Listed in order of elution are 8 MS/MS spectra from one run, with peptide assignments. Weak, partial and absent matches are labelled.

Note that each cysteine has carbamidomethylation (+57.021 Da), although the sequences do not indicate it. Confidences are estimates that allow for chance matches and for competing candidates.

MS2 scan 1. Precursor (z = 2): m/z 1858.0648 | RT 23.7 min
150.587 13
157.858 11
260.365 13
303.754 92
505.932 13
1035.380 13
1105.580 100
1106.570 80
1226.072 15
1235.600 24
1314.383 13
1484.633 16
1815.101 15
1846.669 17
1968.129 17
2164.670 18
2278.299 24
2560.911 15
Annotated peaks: no ion series assigned
Interpretation: unassigned

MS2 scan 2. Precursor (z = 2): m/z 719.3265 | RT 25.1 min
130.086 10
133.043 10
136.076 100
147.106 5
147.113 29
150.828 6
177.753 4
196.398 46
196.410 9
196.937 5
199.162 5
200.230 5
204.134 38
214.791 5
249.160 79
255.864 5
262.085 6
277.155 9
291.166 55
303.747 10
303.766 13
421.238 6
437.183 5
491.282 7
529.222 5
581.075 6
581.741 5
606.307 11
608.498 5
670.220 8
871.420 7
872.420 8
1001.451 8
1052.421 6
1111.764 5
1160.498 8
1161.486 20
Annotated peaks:
| m/z | ion |
|---|---|
| 147.113 | y1 |
| 204.134 | y2 |
| 291.166 | y3 |
| 491.282 | y5 |
| 606.307 | y6 |
| 871.420 | y8 |
| 1160.498 | y10 |
| 277.155 | b2 |
| 437.183 | b3 |
| 130.086 | y1-NH3 |
| 249.160 | a2 |
| 133.043 | immonium C(cam) |
| 136.076 | immonium Y |
| 872.420 | y8 isotope |
Interpretation: YICEHQDSISGK isolated at M+1
Estimated probability: 0.85
Lower-ranked matches: something unlisted - 0.15
Chemical formula: C60H93N17O22S

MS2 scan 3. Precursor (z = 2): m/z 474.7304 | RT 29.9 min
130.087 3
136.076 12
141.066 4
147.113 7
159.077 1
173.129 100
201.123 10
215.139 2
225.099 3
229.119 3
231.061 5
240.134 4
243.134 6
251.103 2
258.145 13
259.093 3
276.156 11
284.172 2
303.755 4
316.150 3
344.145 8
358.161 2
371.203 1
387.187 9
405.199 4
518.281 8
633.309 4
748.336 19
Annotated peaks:
| m/z | ion |
|---|---|
| 147.113 | y1 |
| 276.156 | y2 |
| 405.199 | y3 |
| 518.281 | y4 |
| 130.087 | y1-NH3 |
| 258.145 | y2-H2O |
| 387.187 | y3-H2O |
Interpretation: NRCLEEK
Estimated probability: 0.45
Lower-ranked matches: LSDAAMQGR - 0.05; something unlisted - 0.50
The evidence is split between these peptides.

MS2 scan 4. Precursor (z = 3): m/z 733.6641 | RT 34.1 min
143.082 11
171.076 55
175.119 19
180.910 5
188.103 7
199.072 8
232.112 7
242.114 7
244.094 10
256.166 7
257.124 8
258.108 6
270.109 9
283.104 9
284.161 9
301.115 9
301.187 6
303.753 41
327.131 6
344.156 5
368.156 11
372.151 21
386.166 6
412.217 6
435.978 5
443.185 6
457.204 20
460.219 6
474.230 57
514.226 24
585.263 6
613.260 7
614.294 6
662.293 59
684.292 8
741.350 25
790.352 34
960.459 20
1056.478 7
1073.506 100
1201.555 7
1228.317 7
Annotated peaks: no ion series assigned
Interpretation: no confident match

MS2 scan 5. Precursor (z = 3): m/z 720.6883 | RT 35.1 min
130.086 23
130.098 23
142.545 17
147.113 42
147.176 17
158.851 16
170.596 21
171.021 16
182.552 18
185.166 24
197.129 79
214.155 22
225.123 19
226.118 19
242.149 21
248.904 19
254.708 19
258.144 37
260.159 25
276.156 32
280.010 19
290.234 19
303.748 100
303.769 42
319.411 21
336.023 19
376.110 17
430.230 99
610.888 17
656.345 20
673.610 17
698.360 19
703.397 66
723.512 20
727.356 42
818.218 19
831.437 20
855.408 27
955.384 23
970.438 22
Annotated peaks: no ion series assigned
Interpretation: not identified

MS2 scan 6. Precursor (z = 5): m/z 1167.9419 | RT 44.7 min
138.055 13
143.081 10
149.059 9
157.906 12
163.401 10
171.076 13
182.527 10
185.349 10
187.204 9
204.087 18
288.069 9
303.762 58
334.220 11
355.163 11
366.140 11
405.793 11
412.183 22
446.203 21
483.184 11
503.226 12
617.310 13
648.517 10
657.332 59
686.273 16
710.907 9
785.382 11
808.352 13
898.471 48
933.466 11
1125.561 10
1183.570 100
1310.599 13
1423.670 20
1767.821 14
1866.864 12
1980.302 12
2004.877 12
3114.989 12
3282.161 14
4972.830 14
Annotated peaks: no ion series assigned
Interpretation: no peptide assigned

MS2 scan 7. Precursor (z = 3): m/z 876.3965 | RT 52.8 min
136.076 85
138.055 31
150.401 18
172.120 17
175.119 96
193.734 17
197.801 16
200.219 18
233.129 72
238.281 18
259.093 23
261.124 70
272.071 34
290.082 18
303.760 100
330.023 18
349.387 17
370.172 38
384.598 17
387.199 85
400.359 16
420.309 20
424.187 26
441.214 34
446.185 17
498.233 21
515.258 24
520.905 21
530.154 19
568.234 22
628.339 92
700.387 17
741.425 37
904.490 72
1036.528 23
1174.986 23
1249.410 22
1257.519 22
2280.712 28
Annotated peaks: no ion series assigned
Interpretation: no peptide assigned

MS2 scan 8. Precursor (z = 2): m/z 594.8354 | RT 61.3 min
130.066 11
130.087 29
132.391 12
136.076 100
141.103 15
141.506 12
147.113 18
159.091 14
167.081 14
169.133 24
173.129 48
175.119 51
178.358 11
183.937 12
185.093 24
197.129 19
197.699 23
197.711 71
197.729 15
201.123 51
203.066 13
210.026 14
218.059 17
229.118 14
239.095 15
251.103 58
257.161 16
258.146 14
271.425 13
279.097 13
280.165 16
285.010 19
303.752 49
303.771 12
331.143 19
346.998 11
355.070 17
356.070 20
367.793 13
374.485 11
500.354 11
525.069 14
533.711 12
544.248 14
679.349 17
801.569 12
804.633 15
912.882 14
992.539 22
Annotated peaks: no ion series assigned
Interpretation: unknown

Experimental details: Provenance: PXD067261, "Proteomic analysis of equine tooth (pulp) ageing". The sample derives from Equus caballus. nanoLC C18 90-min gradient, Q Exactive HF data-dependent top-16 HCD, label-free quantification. Sample conditions: material: dental pulp of cheek tooth; extract: guanidine hydrochloride extract. Enzyme: trypsin. Analysis was carried out on Q Exactive HF.